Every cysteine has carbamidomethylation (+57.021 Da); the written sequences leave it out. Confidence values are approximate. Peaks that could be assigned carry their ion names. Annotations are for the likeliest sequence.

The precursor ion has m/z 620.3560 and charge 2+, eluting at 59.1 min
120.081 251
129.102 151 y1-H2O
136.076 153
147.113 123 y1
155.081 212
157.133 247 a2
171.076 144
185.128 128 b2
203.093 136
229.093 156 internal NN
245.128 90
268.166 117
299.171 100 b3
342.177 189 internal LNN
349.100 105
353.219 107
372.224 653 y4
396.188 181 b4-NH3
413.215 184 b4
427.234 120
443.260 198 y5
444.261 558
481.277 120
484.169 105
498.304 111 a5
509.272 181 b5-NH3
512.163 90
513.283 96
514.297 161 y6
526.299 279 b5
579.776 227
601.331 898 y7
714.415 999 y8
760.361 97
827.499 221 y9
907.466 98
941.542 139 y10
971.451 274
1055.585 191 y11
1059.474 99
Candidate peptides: {"ALNNLISAAPAGK": "almost certain"}
Elemental formula: C54H94N16O17
Monoisotopic mass: 1238.6983 Da
Precursor error: -0.7 ppm
Share of listed intensity explained: 63%
Bond coverage: 9 of 12
Source protein: Isoform Delta of Stromal cell-derived factor 1 (CXCL12, P48061-4)
Position in protein: 86-98
Taxon: Homo sapiens
Precursor neutral mass: 1238.697 Da

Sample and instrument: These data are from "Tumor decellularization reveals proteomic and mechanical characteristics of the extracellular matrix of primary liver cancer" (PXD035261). This sample is of Homo sapiens origin. The study characterizes the extracellular matrix of primary liver cancers (hepatocellular carcinoma and cholangiocarcinoma) by decellularizing tumor and adjacent liver tissue and profiling the matrix proteome, alongside mechanical testing. Tumor and adjacent non-tumor matrix scaffolds from patients were analyzed by label-free proteomics, some with repeat injections. Peptides were produced with trypsin as the protease. Fragmentation: HCD; instrument: Orbitrap Fusion Lumos.